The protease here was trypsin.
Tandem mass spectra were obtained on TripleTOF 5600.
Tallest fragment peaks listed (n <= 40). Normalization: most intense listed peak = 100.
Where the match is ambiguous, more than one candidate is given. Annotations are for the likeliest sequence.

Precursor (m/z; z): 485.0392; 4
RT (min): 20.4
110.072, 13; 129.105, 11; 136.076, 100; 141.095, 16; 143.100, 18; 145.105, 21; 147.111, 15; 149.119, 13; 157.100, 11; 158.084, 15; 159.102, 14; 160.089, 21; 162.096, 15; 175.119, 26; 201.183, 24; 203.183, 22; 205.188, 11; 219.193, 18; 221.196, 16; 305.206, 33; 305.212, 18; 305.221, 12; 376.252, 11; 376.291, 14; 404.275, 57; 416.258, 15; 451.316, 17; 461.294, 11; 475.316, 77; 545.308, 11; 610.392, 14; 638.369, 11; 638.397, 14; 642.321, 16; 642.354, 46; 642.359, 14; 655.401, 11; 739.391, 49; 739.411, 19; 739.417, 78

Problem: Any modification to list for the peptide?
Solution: Yes, it is modified: an iTRAQ 8-plex tag on the N-terminus and an iTRAQ 8-plex tag on K5.

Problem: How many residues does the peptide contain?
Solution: Residues: 11.

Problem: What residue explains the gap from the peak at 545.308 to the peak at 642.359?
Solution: They sit 97.051 apart, and that matches proline (P) (residue mass 97.053).

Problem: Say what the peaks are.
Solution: imm. Y = 136.076 | y1 = 175.119 | cleaved tag = 305.212 | a1 = 376.291 | b1 = 404.275 | y3 = 416.258 | b2 = 475.316 | y4 = 545.308 | a3 = 610.392 | b3 = 638.369 | y5 = 642.359 | y6 = 739.411

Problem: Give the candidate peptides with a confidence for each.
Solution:
#1 (itraq8)-VAYQK(itraq8)PPEQLR | 99%

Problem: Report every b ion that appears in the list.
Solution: b1, b2 and b3.

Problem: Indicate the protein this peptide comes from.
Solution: Ig-like domain-containing protein (GPA33, A0ABI7X1Z9), residues 274 to 284.

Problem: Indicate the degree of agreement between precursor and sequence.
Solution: theoretical_mz=485.0412; error=-4.1 ppm.